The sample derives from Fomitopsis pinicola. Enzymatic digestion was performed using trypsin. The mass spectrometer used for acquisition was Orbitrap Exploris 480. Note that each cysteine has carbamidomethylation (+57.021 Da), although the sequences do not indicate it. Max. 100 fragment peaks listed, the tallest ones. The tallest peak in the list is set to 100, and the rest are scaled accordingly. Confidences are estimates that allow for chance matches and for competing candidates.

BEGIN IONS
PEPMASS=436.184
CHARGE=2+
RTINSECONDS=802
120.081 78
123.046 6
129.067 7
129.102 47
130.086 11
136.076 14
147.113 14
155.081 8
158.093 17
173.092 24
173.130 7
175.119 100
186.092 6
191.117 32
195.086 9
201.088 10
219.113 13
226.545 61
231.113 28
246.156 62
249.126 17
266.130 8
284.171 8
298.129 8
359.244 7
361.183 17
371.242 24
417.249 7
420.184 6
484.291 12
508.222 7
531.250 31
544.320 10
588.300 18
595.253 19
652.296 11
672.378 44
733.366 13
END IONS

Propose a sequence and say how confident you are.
{"EFSM(ox)DAR": "99%"}

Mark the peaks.
120.081 is Imm-F, 158.093 is y1-NH3, 175.119 is y1, 246.156 is y2, 249.126 is a2, 266.130 is y5-CH4SO(2+), 298.129 is y5(2+), 361.183 is y3, 508.222 is y4, 531.250 is y5-CH4SO, 595.253 is y5

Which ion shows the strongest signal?
m/z 175.119 corresponds to y1, i.e. the last residue (R), charge 1+.